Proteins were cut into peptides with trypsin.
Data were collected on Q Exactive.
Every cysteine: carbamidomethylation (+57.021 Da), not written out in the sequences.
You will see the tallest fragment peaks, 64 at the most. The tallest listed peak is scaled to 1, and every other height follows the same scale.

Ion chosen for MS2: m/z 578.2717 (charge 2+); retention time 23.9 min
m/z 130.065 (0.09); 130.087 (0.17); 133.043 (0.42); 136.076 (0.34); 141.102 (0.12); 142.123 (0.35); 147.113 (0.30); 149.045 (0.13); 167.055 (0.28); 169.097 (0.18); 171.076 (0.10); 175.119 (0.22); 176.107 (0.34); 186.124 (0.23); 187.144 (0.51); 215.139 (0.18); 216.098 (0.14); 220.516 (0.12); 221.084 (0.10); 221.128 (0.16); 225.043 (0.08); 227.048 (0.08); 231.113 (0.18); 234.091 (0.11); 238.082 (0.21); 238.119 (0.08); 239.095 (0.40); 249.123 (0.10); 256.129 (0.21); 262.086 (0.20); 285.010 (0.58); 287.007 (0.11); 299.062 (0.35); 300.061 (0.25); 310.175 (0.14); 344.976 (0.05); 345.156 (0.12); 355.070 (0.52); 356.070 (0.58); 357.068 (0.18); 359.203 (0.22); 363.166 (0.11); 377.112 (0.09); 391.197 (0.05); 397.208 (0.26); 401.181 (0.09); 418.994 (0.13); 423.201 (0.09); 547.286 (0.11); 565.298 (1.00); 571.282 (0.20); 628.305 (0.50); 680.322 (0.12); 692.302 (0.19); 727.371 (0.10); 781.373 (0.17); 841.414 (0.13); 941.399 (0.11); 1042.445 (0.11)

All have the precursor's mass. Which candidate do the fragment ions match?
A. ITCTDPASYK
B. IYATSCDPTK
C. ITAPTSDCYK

Result: A, ITCTDPASYK. In terms of matched b and y ions, the counts are 9 for A, 2 for B and 5 for C.

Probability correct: 99%
Annotation: y1 at 147.113, y2 at 310.175, y3 at 397.208, y5 at 565.298, y6 at 680.322, y7 at 781.373, y8 at 941.399, y9 at 1042.445, b2 at 215.139, y1-NH3 at 130.087, y5-H2O at 547.286, a2 at 187.144, int(PAS-H2O) at 238.119, int(PAS) at 256.129, int(CTD) at 377.112, C(cam) immonium at 133.043, Y immonium at 136.076